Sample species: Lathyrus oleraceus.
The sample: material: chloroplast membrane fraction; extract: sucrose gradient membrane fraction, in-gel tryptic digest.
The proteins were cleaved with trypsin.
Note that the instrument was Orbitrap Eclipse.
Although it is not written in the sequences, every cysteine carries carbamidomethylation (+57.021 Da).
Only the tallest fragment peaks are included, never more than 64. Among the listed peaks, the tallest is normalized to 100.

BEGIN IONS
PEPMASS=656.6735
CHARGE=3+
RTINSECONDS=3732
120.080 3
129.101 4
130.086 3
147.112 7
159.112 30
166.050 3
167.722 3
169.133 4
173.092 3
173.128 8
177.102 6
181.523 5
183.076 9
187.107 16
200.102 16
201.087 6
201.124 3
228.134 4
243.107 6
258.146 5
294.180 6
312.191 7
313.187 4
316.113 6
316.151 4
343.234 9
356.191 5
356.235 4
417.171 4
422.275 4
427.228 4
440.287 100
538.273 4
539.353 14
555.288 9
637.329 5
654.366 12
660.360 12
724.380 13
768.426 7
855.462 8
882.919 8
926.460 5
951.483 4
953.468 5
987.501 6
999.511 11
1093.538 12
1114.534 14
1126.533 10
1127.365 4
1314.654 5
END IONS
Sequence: AQLNQVSLDGSSNDVPPVK
P(correct): 99%
Modifications: none
Formula: C83H138N24O31
Error: +1.4 ppm
Matched intensity: 70%
Protein: Biotin carboxyl carrier protein of acetyl-CoA carboxylase (KIW84_033407, A0A9D5AZX0)
Residues: 60-78
Order not shown by the fragments: A1-Q2, S7-L8, G10-S11, N13-D14, P17-V18
Assignments: 129.101 (y1-H2O), 130.086 (y1-NH3), 147.112 (y1), 159.112 (internal-VS-CO), 173.128 (internal-SL-CO), 183.076 (b2-NH3), 187.107 (internal-VS), 200.102 (b2), 201.124 (internal-SL), 228.134 (internal-LN), 243.107 (internal-NQ), 294.180 (internal-VPP), 313.187 (b3), 316.151 (internal-SLD), 343.234 (y3), 356.191 (internal-QLN), 422.275 (y4-H2O), 427.228 (b4), 440.287 (y4), 539.353 (y5), 555.288 (b5), 637.329 (b6-NH3), 654.366 (b6), 768.426 (y7), 855.462 (y8), 951.483 (b9-H2O), 999.511 (y10), 1114.534 (y11)